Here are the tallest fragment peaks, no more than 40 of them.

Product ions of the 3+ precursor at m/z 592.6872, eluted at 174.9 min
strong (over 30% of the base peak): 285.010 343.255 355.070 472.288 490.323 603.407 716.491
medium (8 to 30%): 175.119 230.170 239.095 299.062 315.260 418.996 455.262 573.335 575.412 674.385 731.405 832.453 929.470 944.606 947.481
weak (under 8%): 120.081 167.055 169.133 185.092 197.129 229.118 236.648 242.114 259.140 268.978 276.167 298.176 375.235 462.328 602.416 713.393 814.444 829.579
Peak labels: imm. F (120.081); int. PV-CO (169.133); y1 (175.119); int. PV (197.129); int. LD (229.118); tag ion (230.170); y4 2+ (236.648); y2-NH3 (259.140); y2 (276.167); int. TPV (298.176); a1 (315.260); b1 (343.255); y3 (375.235); y4-NH3 (455.262); a2 (462.328); y4 (472.288); b2 (490.323); y5 (573.335); a3 (575.412); b3 (603.407); y6 (674.385); y7-H2O (713.393); b4 (716.491); y7 (731.405); y8-H2O (814.444); b5 (829.579); y8 (832.453); y9-H2O (929.470); b6 (944.606); y9 (947.481)
Match: [TMT6plex]-LFILLDTGTTPVTR
Reliability: 99%
Other candidates: none
Mods: a TMT 6/10/11-plex tag on the N-terminus; Formula: C79[13C]4H139N18[15N]O23; Intensity explained: 79%; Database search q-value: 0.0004; Precursor neutral mass: 1775.040 Da; Order not fixed by the main ion series: none

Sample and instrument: Taxon: Homo sapiens. The sample: material: lung tissue; clinical group: never-smoker lung adenocarcinoma without EGFR or ALK alteration; extract: tryptic peptides, high-pH reversed-phase fraction, global proteome; fraction: 8. The enzyme used for digestion was trypsin. Mass spectrometer: Q Exactive. Fragmentation method: HCD.